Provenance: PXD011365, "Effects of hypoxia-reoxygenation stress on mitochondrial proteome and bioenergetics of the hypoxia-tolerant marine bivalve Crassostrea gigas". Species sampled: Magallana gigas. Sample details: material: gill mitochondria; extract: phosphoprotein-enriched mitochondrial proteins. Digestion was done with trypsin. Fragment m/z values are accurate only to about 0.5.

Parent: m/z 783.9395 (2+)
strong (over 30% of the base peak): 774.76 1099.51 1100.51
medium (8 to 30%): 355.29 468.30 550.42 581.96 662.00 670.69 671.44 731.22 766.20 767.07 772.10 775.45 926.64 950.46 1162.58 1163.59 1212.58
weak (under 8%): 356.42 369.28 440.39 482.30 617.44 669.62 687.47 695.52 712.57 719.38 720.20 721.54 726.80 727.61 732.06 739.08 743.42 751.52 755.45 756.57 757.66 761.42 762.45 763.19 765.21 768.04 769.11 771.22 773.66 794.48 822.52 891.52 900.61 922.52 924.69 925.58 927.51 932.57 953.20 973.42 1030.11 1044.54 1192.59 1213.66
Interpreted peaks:
| m/z | ion |
|---|---|
| 617.44 | y5 |
| 1099.51 | y9 |
| 550.42 | y9²⁺ |
| 1212.58 | y10 |
| 670.69 | y11²⁺ |
| 355.29 | b3 |
| 468.30 | b4 |
| 950.46 | b8 |
| 1192.59 | b10 |
| 662.00 | y11-H2O²⁺ |
| 932.57 | b8-H2O |
| 922.52 | a8 |
| 774.76 | parent-H2O²⁺ |
| 356.42 | b3 M+1 |
| 1100.51 | y9 M+1 |
| 1213.66 | y10 M+1 |
Peptide call: ILQIPQQEEIDIK, probability 99%
Monoisotopic mass: 1565.8665 Da; Precursor mass error: -1.3 ppm; Intensity explained: 50%; Bonds covered: 5 of 12; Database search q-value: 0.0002; Order not fixed by the main ion series: P5-E8, E9-I10, D11-K13